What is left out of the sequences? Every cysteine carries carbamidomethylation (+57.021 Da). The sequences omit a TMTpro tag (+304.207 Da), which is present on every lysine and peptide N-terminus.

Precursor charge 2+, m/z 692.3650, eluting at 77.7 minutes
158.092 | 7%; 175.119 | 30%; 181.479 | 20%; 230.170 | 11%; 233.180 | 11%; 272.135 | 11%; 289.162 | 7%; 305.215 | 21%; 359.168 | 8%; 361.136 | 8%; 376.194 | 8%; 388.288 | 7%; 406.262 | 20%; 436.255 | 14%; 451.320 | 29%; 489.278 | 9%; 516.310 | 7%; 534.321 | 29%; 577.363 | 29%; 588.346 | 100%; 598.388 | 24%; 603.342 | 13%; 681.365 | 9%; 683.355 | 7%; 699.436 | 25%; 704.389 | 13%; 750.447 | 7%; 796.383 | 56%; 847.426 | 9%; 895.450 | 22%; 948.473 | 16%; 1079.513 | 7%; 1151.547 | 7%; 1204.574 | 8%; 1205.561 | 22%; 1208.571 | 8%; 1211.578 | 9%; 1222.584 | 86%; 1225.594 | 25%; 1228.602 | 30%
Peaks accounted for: [(175.12, "y1 +R"), (289.16, "y2 +N"), (376.19, "y3 +S"), (489.28, "y4 +L"), (588.35, "y5 +V"), (847.43, "y8 +SGD"), (948.47, "y9 +T"), (436.26, "b1 +M"), (796.38, "b5"), (895.45, "b6 +V"), (158.09, "y1-NH3"), (272.14, "y2-NH3"), (359.17, "y3-NH3"), (683.36, "precursor-H2O++"), (361.14, "int. TSGD"), (305.22, "cleaved tag")]
Candidates:
  MTSGDVLSNR: 0.99
PTMs: only the fixed ones | Formula: C50[13C]7H99N15[15N]2O20S | Share of listed intensity explained: 42% | Bonds covered: 7 of 9 | Neutral mass: 1382.715 Da | Stretches of unproven order: S3-D5

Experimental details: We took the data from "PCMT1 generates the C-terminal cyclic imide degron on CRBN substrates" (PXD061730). The study covers Homo sapiens and Mus musculus. Recorded for this sample: run type: fraction series; material: hippocampus; tmt channels: wild type and Crbn knockout mice (4 each); fraction: 4. Digest: trypsin. The spectra come from Orbitrap Eclipse, and fragmentation was by HCD.